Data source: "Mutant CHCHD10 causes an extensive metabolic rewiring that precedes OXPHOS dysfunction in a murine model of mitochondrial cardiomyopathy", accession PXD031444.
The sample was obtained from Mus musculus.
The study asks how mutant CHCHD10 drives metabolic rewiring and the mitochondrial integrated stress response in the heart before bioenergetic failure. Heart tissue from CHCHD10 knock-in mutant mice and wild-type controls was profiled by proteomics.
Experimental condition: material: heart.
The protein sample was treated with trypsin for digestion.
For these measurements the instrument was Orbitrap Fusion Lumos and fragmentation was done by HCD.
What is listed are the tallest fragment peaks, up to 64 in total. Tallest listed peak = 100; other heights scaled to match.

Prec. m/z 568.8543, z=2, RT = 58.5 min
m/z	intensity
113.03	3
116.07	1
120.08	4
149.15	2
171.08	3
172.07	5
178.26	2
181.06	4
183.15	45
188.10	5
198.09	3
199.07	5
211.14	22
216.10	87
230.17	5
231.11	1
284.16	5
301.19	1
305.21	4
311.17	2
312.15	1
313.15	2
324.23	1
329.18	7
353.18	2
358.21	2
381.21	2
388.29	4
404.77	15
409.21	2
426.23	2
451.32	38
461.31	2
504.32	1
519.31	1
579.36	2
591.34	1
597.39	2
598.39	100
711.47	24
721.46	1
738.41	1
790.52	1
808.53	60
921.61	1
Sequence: TNLPIFK[TMTpro]
How sure: 98%
Modified residues: a TMTpro tag on K7 | Elemental formula: C48[13C]7H90N10[15N]2O13 | Monoisotopic mass: 1135.6926 Da | Error: +1.3 ppm | Explained intensity: 90% | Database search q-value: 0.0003 | Measured neutral mass: 1135.694 Da | Order not shown by the fragments: T1-N2
Ions assigned:
| m/z | ion |
|---|---|
| 451.32 | y1 |
| 598.39 | y2 |
| 711.47 | y3 |
| 808.53 | y4 |
| 404.77 | y4++ |
| 921.61 | y5 |
| 461.31 | y5++ |
| 216.10 | b2 |
| 329.18 | b3 |
| 426.23 | b4 |
| 790.52 | y4-H2O |
| 198.09 | b2-H2O |
| 199.07 | b2-NH3 |
| 311.17 | b3-H2O |
| 312.15 | b3-NH3 |
| 409.21 | b4-NH3 |
| 188.10 | a2 |
| 301.19 | a3 |
| 183.15 | int. LP-CO |
| 211.14 | int. LP |
| 324.23 | int. LPI |
| 358.21 | int. PIF |
| 120.08 | imm. F |
| 305.21 | tag ion |